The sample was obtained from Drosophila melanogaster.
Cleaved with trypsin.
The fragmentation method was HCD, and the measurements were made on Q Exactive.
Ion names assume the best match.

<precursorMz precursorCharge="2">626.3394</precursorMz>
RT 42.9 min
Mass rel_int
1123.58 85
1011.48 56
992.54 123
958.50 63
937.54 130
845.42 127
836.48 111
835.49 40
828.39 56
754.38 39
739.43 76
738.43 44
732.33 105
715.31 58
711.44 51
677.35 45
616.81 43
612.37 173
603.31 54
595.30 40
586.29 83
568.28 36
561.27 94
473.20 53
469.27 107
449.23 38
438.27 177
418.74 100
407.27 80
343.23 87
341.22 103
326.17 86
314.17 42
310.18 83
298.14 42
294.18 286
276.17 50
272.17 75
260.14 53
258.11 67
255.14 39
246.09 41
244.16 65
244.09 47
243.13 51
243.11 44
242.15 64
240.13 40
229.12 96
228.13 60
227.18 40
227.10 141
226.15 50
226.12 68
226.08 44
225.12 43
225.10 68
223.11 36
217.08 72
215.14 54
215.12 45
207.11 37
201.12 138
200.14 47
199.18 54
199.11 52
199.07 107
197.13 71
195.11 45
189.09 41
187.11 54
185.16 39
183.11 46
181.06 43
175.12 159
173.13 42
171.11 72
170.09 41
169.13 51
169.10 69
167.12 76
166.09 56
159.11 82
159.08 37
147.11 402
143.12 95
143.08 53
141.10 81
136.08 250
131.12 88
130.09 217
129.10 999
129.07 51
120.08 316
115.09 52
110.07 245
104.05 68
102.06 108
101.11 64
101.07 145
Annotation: 147.11 y1, 294.18 y2, 407.27 y3, 992.54 y8, 1123.58 y9, 260.14 b2, 732.33 b6, 845.42 b7, 958.50 b8, 129.10 y1-H2O, 130.09 y1-NH3, 473.20 b4-NH3, 715.31 b6-NH3, 828.39 b7-NH3, 101.11 a1, 341.22 NII internal, 101.07 imm Q, 102.06 imm E, 104.05 imm M, 120.08 imm F
Suggested sequence: KMTEQNIIFK, confident, 99%
Error: -4.0 ppm; Bond coverage: 6 of 9; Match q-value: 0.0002; Species: Drosophila melanogaster; Neutral mass: 1250.664 Da; Residues the ladder does not order: T3-N6